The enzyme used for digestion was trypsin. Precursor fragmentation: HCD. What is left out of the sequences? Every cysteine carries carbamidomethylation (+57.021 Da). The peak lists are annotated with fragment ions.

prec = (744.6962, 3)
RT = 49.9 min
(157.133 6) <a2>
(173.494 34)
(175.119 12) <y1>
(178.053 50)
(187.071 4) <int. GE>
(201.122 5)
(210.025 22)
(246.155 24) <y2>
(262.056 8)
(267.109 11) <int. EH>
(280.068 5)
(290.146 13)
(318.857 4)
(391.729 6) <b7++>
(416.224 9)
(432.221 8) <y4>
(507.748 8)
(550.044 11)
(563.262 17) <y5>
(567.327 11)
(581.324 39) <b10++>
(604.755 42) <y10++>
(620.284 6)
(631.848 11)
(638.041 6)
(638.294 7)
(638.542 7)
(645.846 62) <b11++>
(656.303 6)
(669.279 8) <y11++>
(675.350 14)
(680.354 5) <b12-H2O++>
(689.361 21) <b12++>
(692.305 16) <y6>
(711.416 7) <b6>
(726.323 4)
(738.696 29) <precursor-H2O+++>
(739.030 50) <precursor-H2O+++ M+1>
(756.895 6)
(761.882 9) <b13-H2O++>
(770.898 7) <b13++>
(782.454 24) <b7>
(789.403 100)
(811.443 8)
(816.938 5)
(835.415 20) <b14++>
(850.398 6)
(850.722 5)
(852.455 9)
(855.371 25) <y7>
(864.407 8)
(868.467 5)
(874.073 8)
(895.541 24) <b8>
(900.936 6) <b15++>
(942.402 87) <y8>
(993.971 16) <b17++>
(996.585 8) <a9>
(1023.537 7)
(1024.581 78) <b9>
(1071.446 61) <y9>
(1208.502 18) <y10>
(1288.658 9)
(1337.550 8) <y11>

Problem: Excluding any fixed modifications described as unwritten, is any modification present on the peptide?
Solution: No modification to report.

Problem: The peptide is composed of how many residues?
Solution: Residues: 19.

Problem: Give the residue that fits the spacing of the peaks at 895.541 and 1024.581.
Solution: The match is glutamate (E): gap 129.040, residue mass 129.043.

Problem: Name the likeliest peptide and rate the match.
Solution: LAREQLALEHESYEMGEAR - 99%

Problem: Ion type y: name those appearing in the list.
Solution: y1, y2, y4, y5, y6, y7, y8, y9, y10 and y11.

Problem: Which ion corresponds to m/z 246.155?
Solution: That peak, m/z 246.155, is y2: the last 2 residues (AR), charge 1+.